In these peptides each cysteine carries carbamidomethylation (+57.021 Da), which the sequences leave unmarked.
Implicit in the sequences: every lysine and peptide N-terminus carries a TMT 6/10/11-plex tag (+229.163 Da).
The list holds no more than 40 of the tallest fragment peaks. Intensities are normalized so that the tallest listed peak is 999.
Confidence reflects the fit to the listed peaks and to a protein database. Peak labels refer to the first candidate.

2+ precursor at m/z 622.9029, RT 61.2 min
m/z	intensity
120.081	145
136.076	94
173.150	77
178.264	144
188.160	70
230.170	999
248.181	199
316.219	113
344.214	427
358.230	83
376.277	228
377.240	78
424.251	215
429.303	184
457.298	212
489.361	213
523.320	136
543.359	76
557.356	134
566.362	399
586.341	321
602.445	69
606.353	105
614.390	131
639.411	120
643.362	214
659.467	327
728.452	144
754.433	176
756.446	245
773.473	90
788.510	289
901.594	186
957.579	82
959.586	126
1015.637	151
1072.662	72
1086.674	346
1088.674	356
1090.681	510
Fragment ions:
y2 +KL 489.361
y3 +L 602.445
y4 +G 659.467
y5 +E 788.510
y6 +I 901.594
b1 +N 344.214
b2 +I 457.298
b3 +E 586.341
b4 +G 643.362
b5 +L 756.446
b6^2 +K 557.356
a1 316.219
a2 429.303
a5 728.452
precursor-NH3^2 614.390
intact tag 230.170
Top hit: NIEGLKL
Probability: 98%
Modified residues: only the fixed ones
Formula: C51[13C]8H103N11[15N]2O15
Matched intensity: 51%

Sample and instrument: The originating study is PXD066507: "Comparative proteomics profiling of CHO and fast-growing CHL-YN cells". Sample origin: Cricetulus griseus. Sample details: tmt channels: CHO-K1-IgG cells, CHL-YN-IgG cells, lung tissue (triplicates); fraction: 12. Protease used: trypsin. For these measurements the instrument was Orbitrap Fusion Lumos and fragmentation was done by HCD.